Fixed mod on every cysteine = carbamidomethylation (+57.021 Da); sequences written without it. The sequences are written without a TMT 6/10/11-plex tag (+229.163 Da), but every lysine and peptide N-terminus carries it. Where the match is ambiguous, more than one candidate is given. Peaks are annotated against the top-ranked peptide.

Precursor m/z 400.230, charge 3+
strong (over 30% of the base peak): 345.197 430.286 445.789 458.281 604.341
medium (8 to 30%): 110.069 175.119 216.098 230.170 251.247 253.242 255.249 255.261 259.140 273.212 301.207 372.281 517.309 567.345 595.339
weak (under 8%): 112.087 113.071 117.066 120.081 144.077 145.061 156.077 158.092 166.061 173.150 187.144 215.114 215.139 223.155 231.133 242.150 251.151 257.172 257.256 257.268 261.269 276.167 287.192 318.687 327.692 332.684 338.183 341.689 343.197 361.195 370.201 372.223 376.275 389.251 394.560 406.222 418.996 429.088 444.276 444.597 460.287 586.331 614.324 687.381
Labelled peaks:
175.119: y1
276.167: y2
389.251: y3
460.287: y4
517.309: y5
604.341: y6
345.197: b1
458.281: b2
595.339: b3
341.689: b4++
370.201: b5++
158.092: y1-NH3
259.140: y2-NH3
372.223: y3-NH3
586.331: y6-H2O
332.684: b4-H2O++
361.195: b5-H2O++
430.286: a2
567.345: a3
117.066: int(SG-CO)
145.061: int(SG)
187.144: int(LT-CO)
215.139: int(LT)
216.098: int(SGA)
223.155: int(LH-CO)
242.150: int(GAL)
251.151: int(LH)
338.183: int(LHS)
343.197: int(GALT)
112.087: R-NH3 immonium
230.170: whole tag
Assignment: DLHSGALTR
Reliability: 99%
Other candidates: none
Modifications: only the fixed ones
Molecular formula: C48[13C]4H88N15[15N]O16
Calculated mass: 1197.6669 Da
Matched intensity: 60%
Cleavages seen: 8 of 8
From protein: 2-oxo-4-hydroxy-4-carboxy-5-ureidoimidazoline decarboxylase (A0A3Q2CLX0)
Residues: 74-82
Precursor neutral mass: 1197.668 Da

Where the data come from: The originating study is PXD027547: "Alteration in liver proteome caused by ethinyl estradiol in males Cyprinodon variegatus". The sample was sourced from Cyprinodon variegatus. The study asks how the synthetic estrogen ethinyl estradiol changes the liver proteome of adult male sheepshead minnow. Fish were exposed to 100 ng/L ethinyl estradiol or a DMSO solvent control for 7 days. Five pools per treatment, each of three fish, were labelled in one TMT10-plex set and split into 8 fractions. Enzyme used for proteolysis: trypsin. Instrument used: LTQ Orbitrap Elite.